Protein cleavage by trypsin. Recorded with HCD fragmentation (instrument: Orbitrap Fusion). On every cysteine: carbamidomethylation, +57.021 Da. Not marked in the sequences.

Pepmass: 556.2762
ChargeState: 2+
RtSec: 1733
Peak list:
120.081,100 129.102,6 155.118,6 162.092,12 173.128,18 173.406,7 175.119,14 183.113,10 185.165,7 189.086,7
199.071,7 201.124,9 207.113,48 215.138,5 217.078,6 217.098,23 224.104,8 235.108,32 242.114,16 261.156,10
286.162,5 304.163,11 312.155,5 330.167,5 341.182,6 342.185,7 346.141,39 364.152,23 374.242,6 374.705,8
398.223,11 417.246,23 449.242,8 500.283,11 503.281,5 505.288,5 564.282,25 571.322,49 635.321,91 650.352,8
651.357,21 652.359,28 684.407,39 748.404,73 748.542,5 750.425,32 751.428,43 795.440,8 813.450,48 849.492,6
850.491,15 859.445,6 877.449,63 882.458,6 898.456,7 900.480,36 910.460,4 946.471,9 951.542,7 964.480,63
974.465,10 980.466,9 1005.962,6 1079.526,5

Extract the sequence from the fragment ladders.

The uncharged mass of the precursor at m/z 556.2762 (2+) is 1110.538 Da.

y series | from C-terminus | start H2O + H+ (19.018):
y1 175.119: +156.101 = R
y2 304.163: +129.044 = E
y3 417.246: +113.083 = L/I
y4 564.282: +147.036 = M(+15.99)
y5 635.321: +71.039 = A
y6 748.404: +113.083 = L/I
y7 877.449: +129.045 = E
y8 964.480: +87.031 = S
Step from the final y ion to the whole peptide (MH+): 147.07 = F

b ladder, read from the N-terminal end, beginning with a proton (1.007):
b2 235.108: +234.101 = a gap that could be A + Y, or F + S, or H + P
b3 364.152: +129.044 = E

The assignment is FSELAM[Oxidation]LER, and calculation gives its mass as 1110.538 Da. The ladders do not distinguish L from I.

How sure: 99%
Peak annotations: imm F (120.08); y1 (175.12); a2 (207.11); b2-H2O (217.10); b2 (235.11); y2 (304.16); int. SEL-H2O (312.16); int. SEL (330.17); b3-H2O (346.14); b3 (364.15); y6(2+) (374.71); y3 (417.25); y4-CH4SO (500.28); y4 (564.28); y5-CH4SO (571.32); y5 (635.32); y6-CH4SO (684.41); y6 (748.40); y7-CH4SO (813.45); y7-H2O (859.45); y7 (877.45); y8-CH4SO (900.48); y8-H2O (946.47); y8 (964.48)